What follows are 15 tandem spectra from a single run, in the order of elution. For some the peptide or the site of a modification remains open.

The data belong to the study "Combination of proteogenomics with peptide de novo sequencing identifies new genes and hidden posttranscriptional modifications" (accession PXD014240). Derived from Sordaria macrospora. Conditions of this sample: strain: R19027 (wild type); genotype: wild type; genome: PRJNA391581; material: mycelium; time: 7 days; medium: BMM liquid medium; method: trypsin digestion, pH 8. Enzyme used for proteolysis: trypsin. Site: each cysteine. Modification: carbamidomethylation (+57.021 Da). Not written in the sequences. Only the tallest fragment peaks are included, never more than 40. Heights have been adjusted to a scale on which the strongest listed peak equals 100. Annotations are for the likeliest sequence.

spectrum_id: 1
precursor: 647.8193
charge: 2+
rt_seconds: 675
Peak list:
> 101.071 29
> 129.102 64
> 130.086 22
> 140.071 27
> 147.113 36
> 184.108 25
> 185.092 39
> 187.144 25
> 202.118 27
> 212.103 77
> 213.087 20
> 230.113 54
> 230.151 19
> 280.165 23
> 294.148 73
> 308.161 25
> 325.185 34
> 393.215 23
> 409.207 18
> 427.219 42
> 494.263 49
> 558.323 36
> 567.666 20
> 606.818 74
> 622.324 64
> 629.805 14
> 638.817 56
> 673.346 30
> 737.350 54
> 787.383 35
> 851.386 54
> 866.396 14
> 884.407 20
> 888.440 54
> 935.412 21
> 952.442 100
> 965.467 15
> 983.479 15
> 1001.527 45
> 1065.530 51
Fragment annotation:
* 952.442 = y9+
* 212.103 = b2-H2O+
* 294.148 = y2+
* 129.102 = y1-H2O+
* 622.324 = y6+
* 638.817 = parent-H2O++
* 851.386 = y8+
* 888.440 = y9-CH4SO+
* 230.113 = b2+
* 737.350 = y7+
* 1065.530 = y10+
* 494.263 = y4+
* 1001.527 = y10-CH4SO+
* 427.219 = b4-NH3+
* 558.323 = y6-CH4SO+
* 147.113 = y1+
* 325.185 = b3-H2O+
* 673.346 = y7-CH4SO+
* 101.071 = a1+
* 202.118 = a2+
* 393.215 = y3+
* 130.086 = y1-NH3+
* 935.412 = y9-NH3+
* 884.407 = b9-H2O+
* 213.087 = b2-NH3+
* 230.151 = y2-CH4SO+
* 983.479 = b10-H2O+
Best hit: QTITNDGATVM(ox)K (firm)
Calculated mass: 1293.6235 Da
Error: +0.4 ppm
Matched intensity: 77%
Cleavages seen: 9 of 11
Residues the ladder does not order: Q1-T2, G7-A8

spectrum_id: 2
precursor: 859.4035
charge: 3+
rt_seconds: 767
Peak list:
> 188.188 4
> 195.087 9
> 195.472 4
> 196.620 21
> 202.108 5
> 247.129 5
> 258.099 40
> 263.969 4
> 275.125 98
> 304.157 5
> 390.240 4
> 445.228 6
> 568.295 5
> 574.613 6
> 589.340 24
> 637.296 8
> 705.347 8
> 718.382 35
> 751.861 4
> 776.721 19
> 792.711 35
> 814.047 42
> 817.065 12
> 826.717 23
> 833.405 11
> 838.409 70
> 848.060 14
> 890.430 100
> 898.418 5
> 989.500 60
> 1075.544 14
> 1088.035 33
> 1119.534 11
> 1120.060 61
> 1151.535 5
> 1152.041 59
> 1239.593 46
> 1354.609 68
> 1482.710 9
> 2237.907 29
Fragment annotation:
* 890.430 = y8+
* 275.125 = b2+
* 1354.609 = y12+
* 989.500 = y9+
* 1239.593 = y11+
* 718.382 = y6+
* 589.340 = y5+
* 833.405 = y7+
* 1119.534 = y21-CH4SO++
* 195.087 = int. HG
* 1482.710 = y13+
* 705.347 = b6+
* 445.228 = b4+
* 247.129 = a2+
* 1151.535 = y21++
* 390.240 = y3+
Best hit: HHGIM(ox)IGM(ox)GQKDSYVGDEAQSKR (firm)
Calculated mass: 2575.1908 Da
Error: -0.8 ppm
Matched intensity: 49%
Cleavages seen: 12 of 22
Residues the ladder does not order: G3-I4, M5-I6, G7-Q10, S13-Y14, A19-Q20, S21-R23

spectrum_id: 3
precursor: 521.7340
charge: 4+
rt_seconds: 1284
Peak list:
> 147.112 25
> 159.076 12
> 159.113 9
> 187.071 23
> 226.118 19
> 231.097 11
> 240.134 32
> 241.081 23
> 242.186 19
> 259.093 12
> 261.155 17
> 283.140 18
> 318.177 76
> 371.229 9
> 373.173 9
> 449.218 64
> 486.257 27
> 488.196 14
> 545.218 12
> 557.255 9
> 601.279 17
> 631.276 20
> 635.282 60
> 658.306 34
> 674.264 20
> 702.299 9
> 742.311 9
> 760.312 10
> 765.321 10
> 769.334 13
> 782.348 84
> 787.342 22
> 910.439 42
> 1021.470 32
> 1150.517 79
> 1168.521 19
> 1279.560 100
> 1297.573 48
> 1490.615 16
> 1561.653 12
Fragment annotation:
* 1279.560 = y11-H2O+
* 782.348 = y7+
* 1150.517 = y10-H2O+
* 318.177 = y3+
* 449.218 = y4+
* 635.282 = y6+
* 1297.573 = y11+
* 910.439 = y8+
* 658.306 = b6+
* 1021.470 = y9-H2O+
* 486.257 = b4+
* 147.112 = y1+
* 187.071 = int. GE
* 241.081 = int. EE-H2O
* 787.342 = b7+
* 242.186 = b2+
* 1168.521 = y10+
* 601.279 = b5+
* 261.155 = y2+
* 488.196 = int. KEDD
* 769.334 = b7-H2O+
* 259.093 = int. EE
* 159.076 = int. GE-CO
* 231.097 = int. EE-CO
* 765.321 = y7-NH3+
* 373.173 = int. KED
* 742.311 = y13++
* 371.229 = b3+
Best hit: LKEDDGEEEEKFDAMGNK (firm)
Calculated mass: 2082.9052 Da
Error: +0.8 ppm
Matched intensity: 83%
Cleavages seen: 14 of 17
Residues the ladder does not order: L1-K2, D13-A14

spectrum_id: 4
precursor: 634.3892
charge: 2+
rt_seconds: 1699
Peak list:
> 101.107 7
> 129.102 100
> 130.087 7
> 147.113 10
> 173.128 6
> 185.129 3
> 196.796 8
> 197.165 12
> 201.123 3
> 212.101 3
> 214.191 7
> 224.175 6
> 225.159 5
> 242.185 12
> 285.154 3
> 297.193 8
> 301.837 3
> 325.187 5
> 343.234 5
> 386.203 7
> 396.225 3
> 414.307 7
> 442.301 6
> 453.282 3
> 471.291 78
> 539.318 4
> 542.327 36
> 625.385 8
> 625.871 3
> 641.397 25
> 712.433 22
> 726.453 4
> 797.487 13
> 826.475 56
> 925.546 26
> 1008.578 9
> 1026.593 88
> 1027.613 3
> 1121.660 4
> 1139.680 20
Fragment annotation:
* 129.102 = y1-H2O+
* 1026.593 = y11+
* 471.291 = y5+
* 826.475 = y9+
* 542.327 = y6+
* 925.546 = y10+
* 641.397 = y7+
* 712.433 = y8+
* 1139.680 = y12+
* 797.487 = b8+
* 242.185 = b2+
* 147.113 = y1+
* 1008.578 = b11+
* 625.385 = parent-H2O++
* 214.191 = a2+
* 414.307 = a4+
* 386.203 = int. TVNA
* 101.107 = a1+
* 130.087 = y1-NH3+
* 442.301 = b4+
* 224.175 = b2-H2O+
* 173.128 = int. TV-CO
* 343.234 = b3+
* 225.159 = b2-NH3+
* 325.187 = int. VAPG
* 1121.660 = b12+
* 539.318 = b5-NH3+
* 726.453 = b7+
* 201.123 = int. TV
* 625.871 = parent-NH3++
* 285.154 = int. VNA
* 212.101 = int. PGG
Best hit: KITVNAVAPGGIK (firm)
Calculated mass: 1266.7660 Da
Error: -1.7 ppm
Matched intensity: 93%
Cleavages seen: 10 of 12
Residues the ladder does not order: P9-G11

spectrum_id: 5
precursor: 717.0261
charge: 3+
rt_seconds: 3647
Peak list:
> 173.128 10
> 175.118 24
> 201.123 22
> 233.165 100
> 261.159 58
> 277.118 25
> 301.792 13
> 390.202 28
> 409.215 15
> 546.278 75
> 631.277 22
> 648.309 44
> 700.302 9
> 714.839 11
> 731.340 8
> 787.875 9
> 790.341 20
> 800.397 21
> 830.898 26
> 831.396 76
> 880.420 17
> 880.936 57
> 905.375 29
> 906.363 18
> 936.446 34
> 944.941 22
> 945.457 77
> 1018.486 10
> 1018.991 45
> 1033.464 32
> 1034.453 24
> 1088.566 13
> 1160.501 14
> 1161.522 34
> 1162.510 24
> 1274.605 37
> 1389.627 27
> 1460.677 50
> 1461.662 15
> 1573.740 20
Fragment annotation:
* 233.165 = a2+
* 546.278 = y4+
* 261.159 = b2+
* 1460.677 = y12+
* 1274.605 = y10+
* 1161.522 = y9+
* 936.446 = y16-NH3++
* 1033.464 = y8+
* 905.375 = y7+
* 390.202 = b3+
* 1389.627 = y11+
* 830.898 = y14++
* 277.118 = int. FE
* 175.118 = y1+
* 944.941 = y16++
* 201.123 = int. SL
* 1573.740 = y13+
* 790.341 = y6+
* 880.420 = y15++
* 409.215 = y3+
* 173.128 = int. SL-CO
* 1018.486 = y17++
Best hit: IFEVSLADLQKDEDHSFR (firm)
Calculated mass: 2148.0487 Da
Error: +3.6 ppm
Matched intensity: 59%
Cleavages seen: 15 of 17
Residues the ladder does not order: E13-D14, S16-F17

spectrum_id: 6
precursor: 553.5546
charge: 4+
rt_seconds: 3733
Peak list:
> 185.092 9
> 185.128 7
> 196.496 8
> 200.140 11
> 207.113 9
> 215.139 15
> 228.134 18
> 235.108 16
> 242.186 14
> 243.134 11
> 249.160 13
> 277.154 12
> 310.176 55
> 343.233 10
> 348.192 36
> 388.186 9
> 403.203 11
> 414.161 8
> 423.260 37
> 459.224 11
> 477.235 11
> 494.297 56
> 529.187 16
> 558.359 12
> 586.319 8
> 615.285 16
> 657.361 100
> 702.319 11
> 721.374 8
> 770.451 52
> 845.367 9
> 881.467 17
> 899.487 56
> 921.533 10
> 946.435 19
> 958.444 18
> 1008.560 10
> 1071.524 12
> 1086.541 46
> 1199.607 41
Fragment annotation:
* 657.361 = y5+
* 899.487 = y7+
* 494.297 = y4+
* 310.176 = y2+
* 770.451 = y6+
* 1086.541 = b10+
* 423.260 = y3+
* 348.192 = int. IYA
* 881.467 = y7-H2O+
* 235.108 = int. YA
* 529.187 = int. PSNDD
* 215.139 = int. LT
* 242.186 = b2+
* 249.160 = int. IY-CO
* 558.359 = b5+
* 277.154 = int. IY
* 243.134 = int. LE
* 477.235 = int. EIYA
* 343.233 = b3+
* 185.092 = int. PS
* 207.113 = int. YA-CO
* 721.374 = b13++
* 414.161 = int. PSND
* 185.128 = int. AL
Best hit: KLTSKPSNDDLLEIYALYK (firm)
Calculated mass: 2210.1835 Da
Error: +2.6 ppm
Matched intensity: 74%
Cleavages seen: 10 of 18
Residues the ladder does not order: K1-L2, S4-K5, P6-D10, Y18-K19

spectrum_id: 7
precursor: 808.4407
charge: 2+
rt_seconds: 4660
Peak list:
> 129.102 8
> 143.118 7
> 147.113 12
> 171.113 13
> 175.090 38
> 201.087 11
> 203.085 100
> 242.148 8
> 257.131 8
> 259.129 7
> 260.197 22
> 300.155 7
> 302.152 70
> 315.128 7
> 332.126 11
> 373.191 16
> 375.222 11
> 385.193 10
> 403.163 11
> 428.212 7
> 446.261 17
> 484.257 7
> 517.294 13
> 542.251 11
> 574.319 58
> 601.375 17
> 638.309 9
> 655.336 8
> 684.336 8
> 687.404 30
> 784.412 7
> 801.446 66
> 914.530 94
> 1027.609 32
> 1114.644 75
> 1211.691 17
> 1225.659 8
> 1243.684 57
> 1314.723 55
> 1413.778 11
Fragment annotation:
* 203.085 = b2+
* 914.530 = y9+
* 1114.644 = y11+
* 302.152 = b3+
* 801.446 = y8+
* 574.319 = y6+
* 1243.684 = y12+
* 1314.723 = y13+
* 175.090 = a2+
* 1027.609 = y10+
* 687.404 = y7+
* 260.197 = y2+
* 446.261 = y4+
* 373.191 = b4+
* 517.294 = y5+
* 171.113 = int. AV
* 147.113 = y1+
* 1413.778 = y14+
* 375.222 = y3+
* 201.087 = int. AE
* 242.148 = int. AVA
* 684.336 = b7-H2O+
* 129.102 = y1-H2O+
* 315.128 = int. GAAD
* 300.155 = int. VAE
* 143.118 = int. AV-CO
* 784.412 = y8-NH3+
Best hit: MAVAESLLNLGAADIK (firm)
Calculated mass: 1614.8651 Da
Error: +1.1 ppm
Matched intensity: 87%
Cleavages seen: 14 of 15
Residues the ladder does not order: M1-A2

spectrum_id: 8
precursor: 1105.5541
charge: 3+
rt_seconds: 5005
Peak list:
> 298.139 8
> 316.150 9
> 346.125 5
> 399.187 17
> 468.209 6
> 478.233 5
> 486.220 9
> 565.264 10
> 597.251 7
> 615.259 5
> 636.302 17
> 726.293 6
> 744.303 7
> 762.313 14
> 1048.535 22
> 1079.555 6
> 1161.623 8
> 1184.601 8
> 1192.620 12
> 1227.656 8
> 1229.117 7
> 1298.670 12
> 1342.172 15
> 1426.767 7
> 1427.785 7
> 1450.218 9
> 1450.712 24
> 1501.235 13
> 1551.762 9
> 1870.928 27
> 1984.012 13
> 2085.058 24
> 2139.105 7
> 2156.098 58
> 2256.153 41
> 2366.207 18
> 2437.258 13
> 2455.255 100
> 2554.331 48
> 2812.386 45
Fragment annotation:
* 2156.098 = y21+
* 1870.928 = y18+
* 2085.058 = y20+
* 1048.535 = y10+
* 2366.207 = y23-NH3+
* 399.187 = b4-H2O+
* 636.302 = y6+
* 762.313 = b7+
* 1984.012 = y19+
* 1298.670 = y12+
* 565.264 = y5+
* 316.150 = b3+
* 486.220 = b5-H2O+
* 1161.623 = y11+
* 298.139 = b3-H2O+
* 744.303 = b7-H2O+
* 1426.767 = y13+
* 478.233 = y4+
* 615.259 = b6-H2O+
* 346.125 = int. SEE
Best hit: DVTTSEEVAQVATISANGDKHIGELIASAMEK (good)
Calculated mass: 3313.6348 Da
Error: +1.7 ppm
Matched intensity: 43%
Cleavages seen: 13 of 31
Residues the ladder does not order: D1-T3, T4-E7, V8-V11, S15-D19, G23-I26, A29-K32

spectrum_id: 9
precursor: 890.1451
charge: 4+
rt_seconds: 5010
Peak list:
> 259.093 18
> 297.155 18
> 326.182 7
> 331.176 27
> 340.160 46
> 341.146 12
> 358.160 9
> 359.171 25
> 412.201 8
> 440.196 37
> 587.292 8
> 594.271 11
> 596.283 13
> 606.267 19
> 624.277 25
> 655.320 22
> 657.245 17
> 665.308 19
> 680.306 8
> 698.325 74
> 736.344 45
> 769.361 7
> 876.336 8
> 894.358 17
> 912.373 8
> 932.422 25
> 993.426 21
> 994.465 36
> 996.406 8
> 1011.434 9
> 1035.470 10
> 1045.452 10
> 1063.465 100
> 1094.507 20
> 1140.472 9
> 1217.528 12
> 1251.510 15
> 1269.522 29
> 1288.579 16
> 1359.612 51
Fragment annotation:
* 1063.465 = b12+
* 1359.612 = b16+
* 340.160 = int. PGGQ
* 440.196 = int. PPGGM
* 624.277 = b7+
* 932.422 = b11+
* 359.171 = int. PGGF
* 606.267 = b7-H2O+
* 297.155 = int. PGAA
* 1288.579 = b15+
* 596.283 = a7+
* 341.146 = int. PGAD
* 1217.528 = b14+
* 1045.452 = b12-H2O+
* 1035.470 = a12+
* 358.160 = int. VEE
Best hit: FYGAGGAPPGGMPGAAPGGFPGGQPGADSNDGPTVEEVD (tentative)

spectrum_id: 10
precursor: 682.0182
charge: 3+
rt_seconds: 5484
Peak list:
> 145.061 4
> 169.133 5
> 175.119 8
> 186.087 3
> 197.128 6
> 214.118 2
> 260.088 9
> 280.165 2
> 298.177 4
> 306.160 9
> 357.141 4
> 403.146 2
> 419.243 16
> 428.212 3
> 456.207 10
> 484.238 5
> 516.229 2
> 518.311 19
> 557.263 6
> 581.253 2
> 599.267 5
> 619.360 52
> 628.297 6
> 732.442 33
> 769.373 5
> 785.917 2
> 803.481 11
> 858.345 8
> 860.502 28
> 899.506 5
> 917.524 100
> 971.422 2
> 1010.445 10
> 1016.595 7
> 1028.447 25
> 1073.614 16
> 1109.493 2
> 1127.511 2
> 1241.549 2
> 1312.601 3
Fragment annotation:
* 917.524 = y9+
* 619.360 = y5+
* 732.442 = y6+
* 860.502 = y8+
* 1028.447 = b11+
* 518.311 = y4+
* 419.243 = y3+
* 1073.614 = y11+
* 803.481 = y7+
* 1010.445 = b11-H2O+
* 456.207 = b5+
* 260.088 = b3+
* 306.160 = y2+
* 858.345 = b9+
* 175.119 = y1+
* 1016.595 = y10+
* 628.297 = b7+
* 197.128 = int. PV
* 557.263 = b6+
* 599.267 = int. PVTADD
* 169.133 = int. PV-CO
* 484.238 = int. PVTAD
* 899.506 = y9-H2O+
* 298.177 = int. PVT
* 357.141 = b4+
* 145.061 = b2+
* 1312.601 = b15+
* 428.212 = a5+
* 186.087 = int. GGA
* 1127.511 = b12+
* 403.146 = int. TADD
* 971.422 = b10+
* 785.917 = y16-H2O++
* 280.165 = int. PVT-H2O
* 214.118 = int. GVG
Best hit: SGDPVTADDLGVGGALTVLMR (firm)
Calculated mass: 2043.0307 Da
Error: +1.0 ppm
Matched intensity: 97%
Cleavages seen: 18 of 20
Residues the ladder does not order: S1-G2

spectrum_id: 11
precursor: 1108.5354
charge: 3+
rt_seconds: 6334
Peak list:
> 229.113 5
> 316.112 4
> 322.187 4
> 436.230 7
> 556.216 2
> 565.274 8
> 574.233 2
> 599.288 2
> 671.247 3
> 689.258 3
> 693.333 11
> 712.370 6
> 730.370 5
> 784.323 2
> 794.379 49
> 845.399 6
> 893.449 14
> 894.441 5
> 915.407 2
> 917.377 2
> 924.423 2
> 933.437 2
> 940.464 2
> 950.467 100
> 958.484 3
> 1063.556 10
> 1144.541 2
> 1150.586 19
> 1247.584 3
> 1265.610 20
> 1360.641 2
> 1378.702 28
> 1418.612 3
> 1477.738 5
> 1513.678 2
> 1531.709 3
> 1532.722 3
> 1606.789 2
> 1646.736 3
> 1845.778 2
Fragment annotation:
* 950.467 = y8+
* 794.379 = y6+
* 1378.702 = y12+
* 1265.610 = y11+
* 1150.586 = y10+
* 893.449 = y7+
* 693.333 = y5+
* 1063.556 = y9+
* 565.274 = y4+
* 436.230 = y3+
* 712.370 = b6-H2O+
* 845.399 = b7+
* 730.370 = b6+
* 1477.738 = y13+
* 316.112 = int. DAE
* 322.187 = y2+
* 1247.584 = y11-H2O+
* 958.484 = b8+
* 1532.722 = b13+ M+1
* 1418.612 = b12+
* 1646.736 = b14+
* 1531.709 = b13+
* 915.407 = b16-NH3++
* 940.464 = b8-H2O+
* 933.437 = y8-NH3+
* 1606.789 = y14+
* 599.288 = b5-H2O+
Best hit: EKMDLIDLDEDTIDAEVLDSLGVTQENFR (firm)
Calculated mass: 3322.5762 Da
Error: +2.4 ppm
Matched intensity: 91%
Cleavages seen: 19 of 28
Residues the ladder does not order: E1-I6, D9-T12, F28-R29

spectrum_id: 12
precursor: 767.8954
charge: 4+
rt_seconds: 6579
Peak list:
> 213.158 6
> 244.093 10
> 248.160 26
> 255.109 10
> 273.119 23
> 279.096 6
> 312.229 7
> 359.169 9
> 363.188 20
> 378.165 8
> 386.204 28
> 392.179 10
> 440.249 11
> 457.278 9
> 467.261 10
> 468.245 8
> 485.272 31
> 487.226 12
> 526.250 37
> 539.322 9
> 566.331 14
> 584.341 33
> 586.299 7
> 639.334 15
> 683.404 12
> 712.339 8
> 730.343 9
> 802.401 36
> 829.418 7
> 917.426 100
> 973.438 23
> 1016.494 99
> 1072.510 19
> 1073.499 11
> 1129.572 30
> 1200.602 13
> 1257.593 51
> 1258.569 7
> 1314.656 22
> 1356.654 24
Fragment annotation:
* 917.426 = y7+
* 1016.494 = y8+
* 526.250 = y4+
* 802.401 = y6+
* 584.341 = b6+
* 485.272 = b5+
* 1129.572 = y9+
* 386.204 = b4+
* 248.160 = y2+
* 273.119 = b3+
* 1314.656 = y11+
* 363.188 = y3+
* 639.334 = y5+
* 566.331 = b6-H2O+
* 487.226 = int. PFNQ
* 683.404 = b7+
* 467.261 = b5-H2O+
* 255.109 = b3-H2O+
* 392.179 = int. DYI
* 244.093 = int. QD
* 359.169 = int. PFN
* 457.278 = a5+
* 468.245 = b5-NH3+
* 378.165 = int. VDY
* 312.229 = int. LVV
* 213.158 = int. LV
* 279.096 = int. DY
Best hit: GSQLVVVPFNQGSVQDVNALVDYIYDTK (firm)
Calculated mass: 3067.5502 Da
Error: +0.7 ppm
Matched intensity: 76%
Cleavages seen: 14 of 27
Residues the ladder does not order: G1-Q3, P8-V17, N18-A19, T27-K28

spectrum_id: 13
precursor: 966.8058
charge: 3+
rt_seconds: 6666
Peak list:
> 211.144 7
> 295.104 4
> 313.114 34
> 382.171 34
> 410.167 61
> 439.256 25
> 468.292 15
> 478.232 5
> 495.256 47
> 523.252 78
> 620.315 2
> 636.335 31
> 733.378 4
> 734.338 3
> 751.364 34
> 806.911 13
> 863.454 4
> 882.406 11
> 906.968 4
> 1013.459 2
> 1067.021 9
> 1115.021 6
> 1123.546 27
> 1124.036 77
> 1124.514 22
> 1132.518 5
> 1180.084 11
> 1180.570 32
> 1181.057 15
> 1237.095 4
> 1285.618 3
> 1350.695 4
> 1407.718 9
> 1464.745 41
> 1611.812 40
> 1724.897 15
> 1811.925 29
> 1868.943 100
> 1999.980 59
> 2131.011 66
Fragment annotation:
* 1868.943 = y23+
* 523.252 = b5-NH3+
* 2131.011 = y25+
* 410.167 = b4-NH3+
* 1999.980 = y24+
* 1464.745 = y19+
* 1611.812 = y20+
* 313.114 = b3-NH3+
* 751.364 = b7-NH3+
* 636.335 = b6-NH3+
* 1811.925 = y22+
* 1123.546 = y26++
* 439.256 = int. PLLD
* 1724.897 = y21+
* 468.292 = y4+
* 882.406 = b8-NH3+
* 1180.084 = y27++
* 1407.718 = y18+
* 211.144 = int. PL
* 1115.021 = y26-NH3++
* 1350.695 = y17+
Best hit: QSNPLLDMMGSLFGGGGGGGGAGAAGGRPPVR (good)
Calculated mass: 2897.4025 Da
Error: -2.4 ppm
Matched intensity: 71%
Cleavages seen: 12 of 31
Residues the ladder does not order: Q1-L5, G16-R28, P29-R32

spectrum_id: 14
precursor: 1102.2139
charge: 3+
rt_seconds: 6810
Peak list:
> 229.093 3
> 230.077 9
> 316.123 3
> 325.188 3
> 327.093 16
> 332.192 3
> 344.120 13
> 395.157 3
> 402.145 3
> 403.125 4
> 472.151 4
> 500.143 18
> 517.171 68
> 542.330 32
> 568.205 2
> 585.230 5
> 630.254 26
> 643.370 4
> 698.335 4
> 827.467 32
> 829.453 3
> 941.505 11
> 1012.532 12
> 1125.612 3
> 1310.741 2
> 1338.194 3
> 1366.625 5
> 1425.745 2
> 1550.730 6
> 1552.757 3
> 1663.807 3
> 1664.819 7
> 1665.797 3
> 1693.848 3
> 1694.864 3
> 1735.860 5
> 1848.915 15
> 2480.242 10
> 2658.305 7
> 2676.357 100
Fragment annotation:
* 517.171 = b4+
* 827.467 = y8+
* 542.330 = y5+
* 630.254 = b5+
* 500.143 = b4-NH3+
* 344.120 = int. DNN
* 1012.532 = y10+
* 941.505 = y9+
* 230.077 = int. DN
* 2658.305 = y26-NH3+
* 403.125 = b3+
* 643.370 = y6+
* 1125.612 = y11+
* 325.188 = int. NIP
* 1338.194 = y26++
* 332.192 = y3+
* 229.093 = int. NN
Best hit: (ac)-MDNNIPVTGLDDLTAHMDALIANPSTPLNAK (good)
Calculated mass: 3303.6115 Da
Error: +2.5 ppm
Matched intensity: 55%
Cleavages seen: 10 of 30
Residues the ladder does not order: M1-N3, P6-L20, P24-S25, P27-L28, N29-K31

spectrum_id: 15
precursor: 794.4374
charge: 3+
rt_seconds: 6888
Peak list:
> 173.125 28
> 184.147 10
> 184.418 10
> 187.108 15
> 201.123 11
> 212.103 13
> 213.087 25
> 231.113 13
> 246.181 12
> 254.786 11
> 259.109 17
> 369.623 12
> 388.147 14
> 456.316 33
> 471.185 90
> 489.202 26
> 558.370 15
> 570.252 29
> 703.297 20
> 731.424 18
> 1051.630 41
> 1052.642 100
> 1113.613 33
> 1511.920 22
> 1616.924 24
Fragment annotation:
* 471.185 = b4-H2O+
* 1051.630 = y10+
* 456.316 = y4+
* 570.252 = b5-H2O+
* 489.202 = b4+
* 703.297 = b6+
* 259.109 = b2+
* 187.108 = int. VS
* 388.147 = b3+
* 212.103 = int. PN
* 231.113 = a2+
* 246.181 = y2+
* 201.123 = int. TV
Best hit: (pyro)-QFETVDVSVAVATPNGLITPIVK (good)
Calculated mass: 2380.2890 Da
Error: +0.6 ppm
Matched intensity: 52%
Cleavages seen: 7 of 22
Residues the ladder does not order: Q1-F2, V5-D6, V7-T13, P14-T19, P20-I21, V22-K23